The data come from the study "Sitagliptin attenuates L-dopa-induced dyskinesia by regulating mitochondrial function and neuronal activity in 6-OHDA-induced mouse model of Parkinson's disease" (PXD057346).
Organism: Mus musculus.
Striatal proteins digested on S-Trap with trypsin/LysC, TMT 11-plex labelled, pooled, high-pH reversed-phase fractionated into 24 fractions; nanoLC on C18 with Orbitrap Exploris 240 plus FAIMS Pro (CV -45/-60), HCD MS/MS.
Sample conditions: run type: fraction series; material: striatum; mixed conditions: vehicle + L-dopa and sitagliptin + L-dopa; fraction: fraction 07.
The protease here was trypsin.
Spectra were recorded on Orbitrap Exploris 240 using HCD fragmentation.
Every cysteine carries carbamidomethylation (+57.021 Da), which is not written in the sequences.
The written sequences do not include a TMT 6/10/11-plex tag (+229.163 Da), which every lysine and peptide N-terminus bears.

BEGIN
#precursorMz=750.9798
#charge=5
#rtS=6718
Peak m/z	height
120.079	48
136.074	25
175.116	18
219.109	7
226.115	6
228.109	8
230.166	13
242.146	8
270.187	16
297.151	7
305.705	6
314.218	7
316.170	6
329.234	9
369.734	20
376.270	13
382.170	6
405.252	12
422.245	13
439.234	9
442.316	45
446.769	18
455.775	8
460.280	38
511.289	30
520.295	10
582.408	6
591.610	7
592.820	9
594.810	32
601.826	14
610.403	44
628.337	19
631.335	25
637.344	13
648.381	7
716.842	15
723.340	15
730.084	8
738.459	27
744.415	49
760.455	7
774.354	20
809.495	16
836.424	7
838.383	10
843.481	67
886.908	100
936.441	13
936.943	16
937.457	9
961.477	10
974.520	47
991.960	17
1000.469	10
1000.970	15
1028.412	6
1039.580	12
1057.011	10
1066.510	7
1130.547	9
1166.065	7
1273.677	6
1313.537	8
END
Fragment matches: {"120.079": "F immonium", "136.074": "Y immonium", "175.116": "y1", "219.109": "int. AF", "226.115": "int. PQ", "230.166": "cleaved tag", "242.146": "int. IQ", "297.151": "int. PAQ", "329.234": "b1", "382.170": "int. YAF", "442.316": "b2", "460.280": "y4", "582.408": "a4", "591.610": "y16^3", "594.810": "y11^2", "610.403": "b4", "716.842": "y13^2", "738.459": "b5", "774.354": "y14^2", "809.495": "b6", "838.383": "y15^2", "886.908": "y16^2", "936.441": "y17^2", "936.943": "y17^2 isotope", "961.477": "y9", "991.960": "y18-NH3^2", "1000.469": "y18^2", "1000.970": "y18^2 isotope", "1039.580": "b8", "1057.011": "y19^2", "1130.547": "y20^2", "1166.065": "y21^2", "1273.677": "b10"}
Best candidate: VLPAQATEYAFAFIQVPQDEDARTDAVDSVVR
Conf.: very high, 99%
Elemental formula: C164[13C]4H261N42[15N]O54; Theoretical neutral mass: 3749.9104 Da; Matched intensity: 56%; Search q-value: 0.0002; Protein's organism: Mus musculus; Observed mass: 3749.863 Da